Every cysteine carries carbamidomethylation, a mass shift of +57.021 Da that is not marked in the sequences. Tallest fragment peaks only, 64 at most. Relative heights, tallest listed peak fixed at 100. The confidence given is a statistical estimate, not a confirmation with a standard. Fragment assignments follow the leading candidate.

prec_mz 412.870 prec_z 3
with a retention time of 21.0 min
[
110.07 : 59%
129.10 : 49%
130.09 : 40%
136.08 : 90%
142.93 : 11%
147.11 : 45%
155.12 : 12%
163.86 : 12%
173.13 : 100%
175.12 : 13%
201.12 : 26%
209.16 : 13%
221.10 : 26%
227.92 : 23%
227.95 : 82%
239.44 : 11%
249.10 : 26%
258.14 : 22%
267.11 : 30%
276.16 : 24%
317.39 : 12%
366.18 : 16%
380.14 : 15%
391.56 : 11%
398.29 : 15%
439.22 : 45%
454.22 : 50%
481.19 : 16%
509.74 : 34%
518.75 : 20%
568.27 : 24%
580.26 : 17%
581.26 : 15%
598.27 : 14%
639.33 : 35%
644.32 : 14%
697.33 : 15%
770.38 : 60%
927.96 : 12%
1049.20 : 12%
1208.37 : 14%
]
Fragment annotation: 147.11 y1, 276.16 y2, 439.22 y3, 639.33 y5, 770.38 y6, 454.22 y7 2+, 518.75 y8 2+, 568.27 y9 2+, 201.12 b2, 598.27 b5, 129.10 y1-H2O, 130.09 y1-NH3, 258.14 y2-H2O, 509.74 y8-H2O 2+, 580.26 b5-H2O, 173.13 a2, 249.10 EH-H2O internal, 267.11 EH internal, 366.18 VEH internal, 110.07 immonium H, 136.08 immonium Y
Peptide: TVEHMTVYEK
How sure: confident
Formula: C54H85N13O18S
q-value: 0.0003
From protein: Glycerophosphocholine cholinephosphodiesterase ENPP6 (Enpp6, Q8BGN3)
Position in protein: 292-301

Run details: Species listed for the study: Mus musculus and Heterocephalus glaber. Conditions of this sample: extract: in-gel tryptic digest. Protein digestion was performed with trypsin. Instrument = Orbitrap Exploris 480; fragmentation = HCD.